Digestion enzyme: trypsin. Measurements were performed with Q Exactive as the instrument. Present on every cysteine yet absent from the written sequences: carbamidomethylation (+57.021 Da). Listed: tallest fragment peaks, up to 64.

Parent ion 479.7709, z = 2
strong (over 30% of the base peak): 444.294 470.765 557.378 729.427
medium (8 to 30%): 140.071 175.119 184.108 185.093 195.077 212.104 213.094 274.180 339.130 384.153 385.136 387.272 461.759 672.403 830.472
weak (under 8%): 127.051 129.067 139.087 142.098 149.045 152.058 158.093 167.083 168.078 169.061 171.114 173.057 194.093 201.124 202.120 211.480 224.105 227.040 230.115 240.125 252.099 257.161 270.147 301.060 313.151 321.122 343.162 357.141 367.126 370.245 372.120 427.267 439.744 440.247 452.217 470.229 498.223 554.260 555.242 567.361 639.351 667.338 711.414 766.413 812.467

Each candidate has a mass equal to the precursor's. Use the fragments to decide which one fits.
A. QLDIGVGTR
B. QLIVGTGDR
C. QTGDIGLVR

C fits best. Per candidate, the matched b and y ions number 2 for A, 2 for B and 8 for C.

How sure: 0.99
Explained peaks: y1 +R = 175.12 | y3 +LV = 387.27 | y4 +G = 444.29 | y5 +I = 557.38 | y6 +D = 672.40 | y7 +G = 729.43 | y8 +T = 830.47 | b2 +QT = 230.12 | y1-NH3 = 158.09 | y2-NH3 = 257.16 | y3-NH3 = 370.25 | y4-NH3 = 427.27 | y7-H2O = 711.41 | y8-H2O = 812.47 | b2-H2O = 212.10 | b4-H2O = 384.15 | b4-NH3 = 385.14 | b5-NH3 = 498.22 | b6-H2O = 554.26 | b6-NH3 = 555.24 | b7-H2O = 667.34 | b8-H2O = 766.41 | a2 = 202.12 | precursor-H2O²⁺ = 470.77 | internal IG = 171.11 | internal GD = 173.06 | internal GDIG = 343.16